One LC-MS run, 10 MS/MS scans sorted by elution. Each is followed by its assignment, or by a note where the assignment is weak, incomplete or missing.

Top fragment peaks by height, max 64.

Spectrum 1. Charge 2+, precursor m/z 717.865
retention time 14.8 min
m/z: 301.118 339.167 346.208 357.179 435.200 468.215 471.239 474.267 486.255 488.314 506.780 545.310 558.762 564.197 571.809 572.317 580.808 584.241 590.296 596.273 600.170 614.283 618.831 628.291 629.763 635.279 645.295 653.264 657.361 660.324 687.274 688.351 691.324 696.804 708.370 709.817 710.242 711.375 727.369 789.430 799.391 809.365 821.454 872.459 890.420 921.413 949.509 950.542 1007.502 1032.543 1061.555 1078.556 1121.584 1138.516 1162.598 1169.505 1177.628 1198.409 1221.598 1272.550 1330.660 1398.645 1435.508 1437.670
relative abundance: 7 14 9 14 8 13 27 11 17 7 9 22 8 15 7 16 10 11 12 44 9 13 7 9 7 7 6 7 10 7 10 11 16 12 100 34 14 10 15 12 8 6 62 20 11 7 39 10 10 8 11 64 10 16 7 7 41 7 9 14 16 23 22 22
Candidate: Q(deam)QVEQIYAQQAK (95%)
Intensity explained: 46%
Fragment annotation:
708.37 y6
1078.56 y9
821.45 y7
596.27 b5-H2O
1177.63 y10
949.51 y8
545.31 y5
727.37 b6
339.17 b3-H2O
357.18 b3
614.28 b5
468.22 b4-H2O
890.42 b7
474.27 y4
580.81 y10-NH3²⁺
346.21 y3

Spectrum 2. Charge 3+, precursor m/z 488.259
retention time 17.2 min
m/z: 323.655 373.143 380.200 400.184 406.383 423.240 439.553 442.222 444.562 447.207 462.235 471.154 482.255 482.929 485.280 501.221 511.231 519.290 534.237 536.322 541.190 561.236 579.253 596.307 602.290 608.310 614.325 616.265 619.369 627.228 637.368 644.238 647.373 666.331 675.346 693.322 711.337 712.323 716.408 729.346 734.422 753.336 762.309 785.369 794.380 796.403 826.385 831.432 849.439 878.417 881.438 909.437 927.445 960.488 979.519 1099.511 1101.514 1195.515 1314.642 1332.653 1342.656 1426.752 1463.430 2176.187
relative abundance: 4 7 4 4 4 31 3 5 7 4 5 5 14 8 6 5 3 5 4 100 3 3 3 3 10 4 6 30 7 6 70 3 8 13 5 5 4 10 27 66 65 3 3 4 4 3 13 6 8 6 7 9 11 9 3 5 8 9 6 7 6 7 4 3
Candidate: IKNEQ(deam)DPTLTFR (85%) / IKN(deam)EQDPTLTFR (10%)
The fragments leave the site open.
Intensity explained: 70%
Fragment annotation (best match):
536.32 y4
637.37 y5
729.35 b6
734.42 y6
423.24 y3
716.41 y6-H2O
482.26 precursor-H2O³⁺
826.39 b7
666.33 y11-H2O²⁺
927.45 b8
602.29 y10-H2O²⁺
712.32 b6-NH3
960.49 y8-H2O
909.44 b8-H2O
849.44 y7
619.37 y5-H2O
1332.65 y11-NH3
485.28 b4
614.33 b5
831.43 y7-H2O
519.29 y4-NH3
675.35 y11²⁺
711.34 b6-H2O
596.31 b5-H2O

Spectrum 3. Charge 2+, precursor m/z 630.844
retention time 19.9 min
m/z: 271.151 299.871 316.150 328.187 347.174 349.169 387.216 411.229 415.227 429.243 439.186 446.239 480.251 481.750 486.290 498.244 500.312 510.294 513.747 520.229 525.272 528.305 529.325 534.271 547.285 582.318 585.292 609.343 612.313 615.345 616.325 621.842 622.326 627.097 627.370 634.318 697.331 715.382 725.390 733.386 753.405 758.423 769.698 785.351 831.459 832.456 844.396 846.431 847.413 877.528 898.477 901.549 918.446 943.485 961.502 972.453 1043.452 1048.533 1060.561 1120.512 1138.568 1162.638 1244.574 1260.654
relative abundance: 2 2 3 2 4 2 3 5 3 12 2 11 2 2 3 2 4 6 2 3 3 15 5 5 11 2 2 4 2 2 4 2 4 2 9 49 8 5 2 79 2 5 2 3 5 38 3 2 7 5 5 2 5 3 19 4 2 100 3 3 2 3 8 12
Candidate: VISEVVSTVN(deam)GR (90%)
Intensity explained: 69%
Fragment annotation:
1048.53 y10
733.39 y7
634.32 y6
832.46 y8
961.50 y9
528.31 b5
547.29 y5
446.24 y4
627.37 b6
510.29 b5-H2O
715.38 y7-H2O
411.23 b4-H2O
622.33 precursor-NH3²⁺
500.31 a5
943.49 y9-H2O
316.15 internal SEV
621.84 precursor-H2O²⁺
328.19 internal EVV

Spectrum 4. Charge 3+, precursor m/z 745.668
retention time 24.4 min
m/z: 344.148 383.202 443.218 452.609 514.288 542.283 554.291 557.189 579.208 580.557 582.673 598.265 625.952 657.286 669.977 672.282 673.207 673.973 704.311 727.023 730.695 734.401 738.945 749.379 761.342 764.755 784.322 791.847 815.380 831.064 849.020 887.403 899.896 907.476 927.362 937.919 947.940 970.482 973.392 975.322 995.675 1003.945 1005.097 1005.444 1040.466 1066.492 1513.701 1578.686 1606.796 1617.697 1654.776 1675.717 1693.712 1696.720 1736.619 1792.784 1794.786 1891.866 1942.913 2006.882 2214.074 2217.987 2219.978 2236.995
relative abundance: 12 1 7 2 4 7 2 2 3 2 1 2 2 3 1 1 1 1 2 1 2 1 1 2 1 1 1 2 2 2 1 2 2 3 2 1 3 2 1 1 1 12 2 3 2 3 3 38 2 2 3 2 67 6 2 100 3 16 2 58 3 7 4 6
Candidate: DIDVVDGPNDEGEM(ox)FERPGK (65%) / DIDVVDGPNDEGEMFERP(ox)GK (25%)
The fragments leave the site open.
Fragment annotation (best match):
1792.78 y16
1693.71 y15
2006.88 y18
1578.69 y14
1891.87 y17
344.15 b3
1003.95 y18²⁺
542.28 b5
443.22 b4
514.29 a5
1066.49 y9
598.27 y10²⁺
1040.47 b10
1675.72 y15-H2O
761.34 y13²⁺
383.20 internal ERP
937.92 y17-NH3²⁺

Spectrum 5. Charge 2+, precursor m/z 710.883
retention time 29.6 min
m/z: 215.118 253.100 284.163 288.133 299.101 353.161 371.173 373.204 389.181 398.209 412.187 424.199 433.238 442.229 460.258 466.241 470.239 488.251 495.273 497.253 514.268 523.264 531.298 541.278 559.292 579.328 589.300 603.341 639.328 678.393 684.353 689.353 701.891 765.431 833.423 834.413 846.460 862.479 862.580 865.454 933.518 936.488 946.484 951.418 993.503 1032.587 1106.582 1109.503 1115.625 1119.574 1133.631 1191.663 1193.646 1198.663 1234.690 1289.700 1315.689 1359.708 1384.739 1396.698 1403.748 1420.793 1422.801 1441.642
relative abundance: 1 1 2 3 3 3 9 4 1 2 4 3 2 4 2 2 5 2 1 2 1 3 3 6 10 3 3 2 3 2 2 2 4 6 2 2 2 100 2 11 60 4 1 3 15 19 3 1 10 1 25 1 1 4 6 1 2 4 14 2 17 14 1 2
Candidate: unknown

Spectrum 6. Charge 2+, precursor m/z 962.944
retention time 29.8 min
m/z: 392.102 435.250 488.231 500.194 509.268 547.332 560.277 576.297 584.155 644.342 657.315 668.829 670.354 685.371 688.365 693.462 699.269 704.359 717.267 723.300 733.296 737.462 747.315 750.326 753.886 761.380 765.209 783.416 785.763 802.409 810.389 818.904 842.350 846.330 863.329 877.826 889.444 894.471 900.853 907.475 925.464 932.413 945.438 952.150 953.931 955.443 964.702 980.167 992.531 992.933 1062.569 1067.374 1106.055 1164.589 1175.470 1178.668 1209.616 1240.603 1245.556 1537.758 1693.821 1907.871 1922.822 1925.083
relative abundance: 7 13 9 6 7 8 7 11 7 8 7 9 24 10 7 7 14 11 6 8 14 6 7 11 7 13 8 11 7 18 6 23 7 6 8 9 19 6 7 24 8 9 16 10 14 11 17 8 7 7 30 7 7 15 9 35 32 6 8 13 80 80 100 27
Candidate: AC(cam)GPNSEFVGTEEC(pam)LLK (35%) / something else (65%)
Fragment annotation:
1693.82 y15
1209.62 y10
1062.57 y9
818.90 y14²⁺
889.44 y7-NH3
953.93 precursor-H2O²⁺
761.38 y13-H2O²⁺
704.36 y12-H2O²⁺
863.33 b8
547.33 y4
500.19 b5
810.39 y14-NH3²⁺

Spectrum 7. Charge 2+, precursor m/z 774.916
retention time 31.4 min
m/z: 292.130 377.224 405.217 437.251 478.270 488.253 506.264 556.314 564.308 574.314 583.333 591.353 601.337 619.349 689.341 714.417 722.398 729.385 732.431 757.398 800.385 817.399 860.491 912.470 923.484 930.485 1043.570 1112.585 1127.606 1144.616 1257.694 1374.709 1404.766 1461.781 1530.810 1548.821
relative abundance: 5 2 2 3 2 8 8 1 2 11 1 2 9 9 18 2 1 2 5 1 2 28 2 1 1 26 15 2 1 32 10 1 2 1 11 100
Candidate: SGFITLLQN(deam)HYVR (99%)
Intensity explained: 93%
Fragment annotation:
1548.82 precursor
1144.62 y9
817.40 y6
930.49 y7
689.34 y5
1043.57 y8
574.31 y4
1257.69 y10
601.34 b6-H2O
619.35 b6
506.26 b5
488.25 b5-H2O
732.43 b7
292.13 b3
437.25 y3
860.49 b8
591.35 a6
405.22 b4
478.27 a5
1112.59 b10
1404.77 y11
714.42 b7-H2O
1461.78 y12
1374.71 b12
722.40 y12-H2O²⁺

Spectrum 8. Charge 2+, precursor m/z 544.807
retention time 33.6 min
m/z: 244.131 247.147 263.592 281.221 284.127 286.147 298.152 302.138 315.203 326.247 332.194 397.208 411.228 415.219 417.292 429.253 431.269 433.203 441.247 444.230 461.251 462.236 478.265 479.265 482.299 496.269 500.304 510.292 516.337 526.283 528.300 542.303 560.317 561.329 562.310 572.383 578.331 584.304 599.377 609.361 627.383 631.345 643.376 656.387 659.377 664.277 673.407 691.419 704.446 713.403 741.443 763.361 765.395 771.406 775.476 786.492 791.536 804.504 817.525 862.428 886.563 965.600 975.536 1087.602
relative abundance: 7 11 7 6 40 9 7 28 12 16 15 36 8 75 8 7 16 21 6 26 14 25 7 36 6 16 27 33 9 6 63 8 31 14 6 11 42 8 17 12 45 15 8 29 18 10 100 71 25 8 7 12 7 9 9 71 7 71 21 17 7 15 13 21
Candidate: unknown

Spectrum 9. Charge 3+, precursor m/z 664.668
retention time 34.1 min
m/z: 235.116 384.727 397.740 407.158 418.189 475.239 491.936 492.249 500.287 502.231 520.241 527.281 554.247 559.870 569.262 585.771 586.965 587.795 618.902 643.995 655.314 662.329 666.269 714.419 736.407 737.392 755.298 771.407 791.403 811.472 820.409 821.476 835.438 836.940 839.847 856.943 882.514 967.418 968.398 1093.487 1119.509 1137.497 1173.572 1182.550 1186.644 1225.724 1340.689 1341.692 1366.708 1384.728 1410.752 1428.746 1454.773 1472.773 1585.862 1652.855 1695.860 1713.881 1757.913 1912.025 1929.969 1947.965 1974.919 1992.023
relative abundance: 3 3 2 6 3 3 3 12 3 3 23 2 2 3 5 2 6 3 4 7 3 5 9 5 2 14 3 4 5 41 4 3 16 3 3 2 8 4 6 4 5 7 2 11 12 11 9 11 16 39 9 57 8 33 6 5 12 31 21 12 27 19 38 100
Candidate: no reliable match

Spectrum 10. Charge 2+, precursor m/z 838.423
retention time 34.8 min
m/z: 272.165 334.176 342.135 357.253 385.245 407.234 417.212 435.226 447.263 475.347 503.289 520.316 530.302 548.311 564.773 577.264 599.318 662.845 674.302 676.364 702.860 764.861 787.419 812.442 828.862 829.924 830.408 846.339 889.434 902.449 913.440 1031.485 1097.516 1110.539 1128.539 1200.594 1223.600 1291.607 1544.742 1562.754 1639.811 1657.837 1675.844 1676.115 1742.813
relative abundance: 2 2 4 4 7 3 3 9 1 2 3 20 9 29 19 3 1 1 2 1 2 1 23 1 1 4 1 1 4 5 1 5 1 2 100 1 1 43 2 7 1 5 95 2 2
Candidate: LTGLYPQ(deam)DPLEC(cam)LR (99%)
Intensity explained: 89%
Fragment annotation:
1128.54 y9
1675.84 precursor
1291.61 y10
548.31 b5
787.42 y6
520.32 a5
564.77 y9²⁺
435.23 internal TGLY
530.30 b5-H2O
1562.75 y13
385.25 b4
1031.49 y8
902.45 y7
357.25 a4
889.43 b8
829.92 precursor-NH3²⁺
1544.74 y13-H2O
272.17 b3
1110.54 y9-H2O
334.18 internal GLY

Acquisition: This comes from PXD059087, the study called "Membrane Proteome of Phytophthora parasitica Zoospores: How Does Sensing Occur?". The sample originates from Phytophthora nicotianae. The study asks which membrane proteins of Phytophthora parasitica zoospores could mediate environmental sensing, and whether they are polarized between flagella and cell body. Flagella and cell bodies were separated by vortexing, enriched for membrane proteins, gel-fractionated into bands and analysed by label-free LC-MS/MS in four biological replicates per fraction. Experimental condition: material: zoospore flagella membrane fraction; time: zoospore stage; medium: V8 liquid medium, then 2% water agar for 7 days, zoospores released in water; extract: membrane-enriched (Mem-PER), SDS-PAGE gel band in-gel tryptic digest. Digestion enzyme: trypsin. The measurements were made on timsTOF Pro.